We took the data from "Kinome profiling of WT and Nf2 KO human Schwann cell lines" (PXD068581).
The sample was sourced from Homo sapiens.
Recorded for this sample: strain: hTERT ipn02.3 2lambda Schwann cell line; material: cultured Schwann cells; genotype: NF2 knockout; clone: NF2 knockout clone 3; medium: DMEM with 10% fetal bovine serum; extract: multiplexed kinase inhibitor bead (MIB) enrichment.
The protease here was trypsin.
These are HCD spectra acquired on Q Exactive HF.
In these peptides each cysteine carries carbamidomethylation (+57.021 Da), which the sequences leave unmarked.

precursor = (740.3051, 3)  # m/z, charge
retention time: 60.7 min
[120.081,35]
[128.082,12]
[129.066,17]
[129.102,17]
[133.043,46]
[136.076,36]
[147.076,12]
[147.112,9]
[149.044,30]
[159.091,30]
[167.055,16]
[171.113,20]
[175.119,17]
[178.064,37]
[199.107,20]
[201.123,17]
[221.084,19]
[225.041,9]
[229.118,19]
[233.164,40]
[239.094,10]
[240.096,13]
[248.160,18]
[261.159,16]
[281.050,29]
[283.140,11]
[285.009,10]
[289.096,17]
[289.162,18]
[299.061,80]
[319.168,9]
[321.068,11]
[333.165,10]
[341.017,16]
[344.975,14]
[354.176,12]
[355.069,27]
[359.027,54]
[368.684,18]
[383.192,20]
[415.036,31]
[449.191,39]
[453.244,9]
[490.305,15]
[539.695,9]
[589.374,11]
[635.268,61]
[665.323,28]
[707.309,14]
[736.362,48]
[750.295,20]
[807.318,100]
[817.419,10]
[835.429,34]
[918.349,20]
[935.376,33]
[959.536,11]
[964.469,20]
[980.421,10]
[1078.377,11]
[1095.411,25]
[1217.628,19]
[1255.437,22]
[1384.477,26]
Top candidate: TPPSPGQAVECCQGDWCNR, probability 0.99
Mods: only the fixed ones | Elemental formula: C89H135N29O32S3 | Monoisotopic mass: 2217.8990 Da | Bonds covered: 14 of 18 | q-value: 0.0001 | Source protein: Activin receptor type-1 (ACVR1, Q04771) | Taxon: Homo sapiens | Neutral mass: 2217.893 Da | Residues whose order the peaks leave open: T1-P2, P3-S4, P5-Q7
Fragment matches:
133.043	imm(C(cam))
159.091	imm(W)
171.113	a2
175.119	y1
199.107	b2
201.123	int VE-CO
229.118	int VE
283.140	int PGQ
289.096	int CQ
289.162	y2
321.068	int CC
354.176	int PGQA
383.192	b4
449.191	y3
453.244	int PGQAV
539.695	y8-NH3(2+)
635.268	y4
665.323	b7
736.362	b8
750.295	y5
807.318	y6
817.419	b9-H2O
835.429	b9
918.349	y7-NH3
935.376	y7
964.469	b10
1078.377	y8-NH3
1095.411	y8
1255.437	y9
1384.477	y10